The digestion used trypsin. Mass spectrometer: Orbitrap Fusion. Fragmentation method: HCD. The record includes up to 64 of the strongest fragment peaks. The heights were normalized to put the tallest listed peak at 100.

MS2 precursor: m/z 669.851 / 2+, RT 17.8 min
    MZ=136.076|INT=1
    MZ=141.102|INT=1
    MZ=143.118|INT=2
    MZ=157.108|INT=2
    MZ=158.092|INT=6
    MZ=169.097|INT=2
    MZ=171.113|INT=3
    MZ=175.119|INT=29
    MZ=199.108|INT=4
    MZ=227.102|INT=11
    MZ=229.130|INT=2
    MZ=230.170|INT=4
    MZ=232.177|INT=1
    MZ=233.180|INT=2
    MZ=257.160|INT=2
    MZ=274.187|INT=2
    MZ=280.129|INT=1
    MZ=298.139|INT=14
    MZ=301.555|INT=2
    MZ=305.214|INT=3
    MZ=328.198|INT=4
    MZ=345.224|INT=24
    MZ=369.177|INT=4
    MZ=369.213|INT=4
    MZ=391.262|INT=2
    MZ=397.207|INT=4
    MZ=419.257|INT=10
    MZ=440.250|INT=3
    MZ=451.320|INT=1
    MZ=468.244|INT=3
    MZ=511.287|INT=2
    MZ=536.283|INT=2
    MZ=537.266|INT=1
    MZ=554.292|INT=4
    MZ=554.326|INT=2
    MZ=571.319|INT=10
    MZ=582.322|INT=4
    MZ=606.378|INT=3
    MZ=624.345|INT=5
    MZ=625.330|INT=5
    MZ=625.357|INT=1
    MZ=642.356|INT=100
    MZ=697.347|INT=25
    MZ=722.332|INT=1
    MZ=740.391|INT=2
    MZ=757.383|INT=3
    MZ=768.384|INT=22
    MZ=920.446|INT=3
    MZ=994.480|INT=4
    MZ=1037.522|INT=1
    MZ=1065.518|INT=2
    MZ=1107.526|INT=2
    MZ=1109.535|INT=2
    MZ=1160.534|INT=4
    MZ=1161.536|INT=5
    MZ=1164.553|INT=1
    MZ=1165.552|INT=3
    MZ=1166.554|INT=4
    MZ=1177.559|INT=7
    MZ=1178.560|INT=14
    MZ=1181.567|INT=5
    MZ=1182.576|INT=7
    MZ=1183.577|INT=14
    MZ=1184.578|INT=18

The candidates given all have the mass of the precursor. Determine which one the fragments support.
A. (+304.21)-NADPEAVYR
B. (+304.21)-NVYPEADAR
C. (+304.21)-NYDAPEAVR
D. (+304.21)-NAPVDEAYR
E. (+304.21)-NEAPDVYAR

(+304.21)-NYDAPEAVR, labeled C.

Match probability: 99%
Peak identities: [(136.076, "imm Y"), (141.102, "internal-AP-CO"), (143.118, "internal-AV-CO"), (157.108, "y1-H2O"), (158.092, "y1-NH3"), (169.097, "internal-AP"), (171.113, "internal-AV"), (175.119, "y1"), (199.108, "internal-PE-CO"), (227.102, "internal-PE"), (257.160, "y2-NH3"), (274.187, "y2"), (280.129, "internal-APE-H2O"), (298.139, "internal-APE"), (305.214, "tag ion"), (328.198, "y3-NH3"), (345.224, "y3"), (369.177, "internal-APEA"), (391.262, "a1"), (397.207, "internal-PEAV"), (419.257, "b1"), (554.292, "y5-NH3"), (554.326, "a2"), (571.319, "y5"), (582.322, "b2"), (624.345, "y6-H2O"), (625.330, "y6-NH3"), (642.356, "y6"), (697.347, "b3"), (740.391, "a4"), (757.383, "y7"), (768.384, "b4"), (920.446, "y8"), (994.480, "b6"), (1037.522, "a7"), (1065.518, "b7")]